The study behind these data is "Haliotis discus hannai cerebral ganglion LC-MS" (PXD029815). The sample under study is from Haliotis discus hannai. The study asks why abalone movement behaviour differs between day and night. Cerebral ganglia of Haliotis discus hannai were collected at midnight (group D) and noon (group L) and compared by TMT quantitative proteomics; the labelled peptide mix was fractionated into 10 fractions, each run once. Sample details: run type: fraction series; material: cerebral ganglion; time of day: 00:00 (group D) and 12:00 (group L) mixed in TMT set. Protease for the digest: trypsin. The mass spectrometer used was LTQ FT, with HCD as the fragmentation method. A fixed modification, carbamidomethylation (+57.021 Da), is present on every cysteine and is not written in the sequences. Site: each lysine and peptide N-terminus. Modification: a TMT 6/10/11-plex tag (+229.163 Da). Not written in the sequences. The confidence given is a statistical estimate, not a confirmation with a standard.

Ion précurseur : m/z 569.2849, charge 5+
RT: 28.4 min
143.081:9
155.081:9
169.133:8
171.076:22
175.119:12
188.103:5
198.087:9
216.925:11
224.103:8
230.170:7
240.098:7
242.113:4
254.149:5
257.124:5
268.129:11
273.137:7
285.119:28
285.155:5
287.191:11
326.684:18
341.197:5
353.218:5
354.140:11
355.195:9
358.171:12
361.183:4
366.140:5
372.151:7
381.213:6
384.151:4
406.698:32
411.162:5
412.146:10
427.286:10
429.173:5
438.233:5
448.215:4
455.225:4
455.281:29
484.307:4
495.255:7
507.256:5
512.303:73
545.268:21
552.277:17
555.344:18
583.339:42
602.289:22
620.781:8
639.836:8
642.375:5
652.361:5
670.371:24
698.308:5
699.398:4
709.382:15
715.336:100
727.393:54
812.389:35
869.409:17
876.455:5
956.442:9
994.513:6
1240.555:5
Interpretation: GPAGASGPP(ox)GLNGPVGAP(ox)GNSGPP(ox)GPSGER
Confidence in the match: moderate
Observed mass: 2841.388 Da
Interpreted peaks: y1 at 175.119; y3 at 361.183; y4 at 448.215; y5 at 545.268; y5^2 at 273.137; y6 at 602.289; y7 at 715.336; y7^2 at 358.171; y8 at 812.389; y8^2 at 406.698; y9 at 869.409; y10 at 956.442; y13 at 1240.555; y13^2 at 620.781; b1 at 287.191; b3 at 455.281; b4 at 512.303; b5 at 583.339; b6 at 670.371; b7 at 727.393; b10 at 994.513; y7-NH3 at 698.308; b6-H2O at 652.361; b7-H2O at 709.382; a3 at 427.286; a4 at 484.307; a5 at 555.344; a6 at 642.375; a7 at 699.398; internal-P(ox)G-CO at 143.081; internal-GP at 155.081; internal-P(ox)G at 171.076; internal-SGP-H2O at 224.103; internal-SGP at 242.113; internal-GPV at 254.149; internal-GPP(ox) at 268.129; internal-P(ox)GN at 285.119; internal-GLN at 285.155; internal-P(ox)GNS at 372.151; internal-PP(ox)GL at 381.213; internal-P(ox)GNSG at 429.173; internal-PVGAP(ox) at 438.233; internal-P(ox)GLNG at 455.225; internal-PP(ox)GLN at 495.255; internal-PP(ox)GLNG at 552.277; whole tag at 230.170